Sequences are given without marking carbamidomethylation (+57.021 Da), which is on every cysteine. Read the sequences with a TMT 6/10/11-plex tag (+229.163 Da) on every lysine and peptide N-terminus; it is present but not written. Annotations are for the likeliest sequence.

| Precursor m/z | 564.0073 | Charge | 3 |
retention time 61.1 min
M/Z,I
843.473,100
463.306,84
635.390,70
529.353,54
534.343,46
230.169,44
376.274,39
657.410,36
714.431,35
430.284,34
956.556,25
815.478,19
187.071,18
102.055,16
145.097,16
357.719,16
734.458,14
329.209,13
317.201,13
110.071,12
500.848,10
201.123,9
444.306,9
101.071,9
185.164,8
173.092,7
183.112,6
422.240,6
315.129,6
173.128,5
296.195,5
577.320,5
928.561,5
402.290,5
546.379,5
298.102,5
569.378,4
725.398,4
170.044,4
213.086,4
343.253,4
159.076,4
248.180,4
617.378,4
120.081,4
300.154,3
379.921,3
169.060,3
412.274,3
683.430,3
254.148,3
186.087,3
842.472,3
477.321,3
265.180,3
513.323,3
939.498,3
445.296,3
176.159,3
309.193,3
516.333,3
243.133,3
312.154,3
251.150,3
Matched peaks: 101.07 Imm-Q, 102.06 Imm-E, 145.10 internal TA-CO, 159.08 internal AS, 169.06 internal GE-H2O, 173.09 internal TA, 173.13 internal VT-CO, 183.11 internal VT-H2O, 186.09 internal QG, 187.07 internal GE, 201.12 internal VT, 230.17 intact tag, 243.13 internal EL, 300.15 internal GEL, 309.19 y4-H2O(2+), 315.13 internal QGE, 317.20 b1, 376.27 y1, 402.29 a2, 412.27 b2-H2O, 430.28 b2, 445.30 y2-H2O, 463.31 y2, 516.33 y3-H2O, 529.35 b3, 534.34 y3, 617.38 y4-H2O, 635.39 y4, 657.41 b4, 714.43 b5, 734.46 y5, 815.48 a6, 843.47 b6, 928.56 a7, 956.56 b7
Leading candidate: SLVQGELVTASK, probability 99%
Elemental formula: C69[13C]8H134N16[15N]2O23; Calculated mass: 1689.0078 Da; Error: -4.6 ppm; Matched intensity: 83%; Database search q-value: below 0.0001; Species: Mus musculus; Order not shown by the fragments: none

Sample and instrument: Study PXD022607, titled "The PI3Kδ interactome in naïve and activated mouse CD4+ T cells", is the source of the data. The origin of the sample is Mus musculus. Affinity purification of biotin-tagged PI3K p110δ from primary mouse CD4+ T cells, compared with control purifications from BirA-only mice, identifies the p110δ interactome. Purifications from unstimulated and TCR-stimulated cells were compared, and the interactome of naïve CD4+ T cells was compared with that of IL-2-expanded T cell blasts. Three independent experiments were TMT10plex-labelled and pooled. Experimental condition: material: CD4+ T cell blasts; extract: streptavidin affinity purification; mixed: p110δ-AviTag vs control pull-down, unstimulated vs TCR-stimulated. Enzymatic digestion was performed using trypsin. Acquisition: HCD on Q Exactive Plus.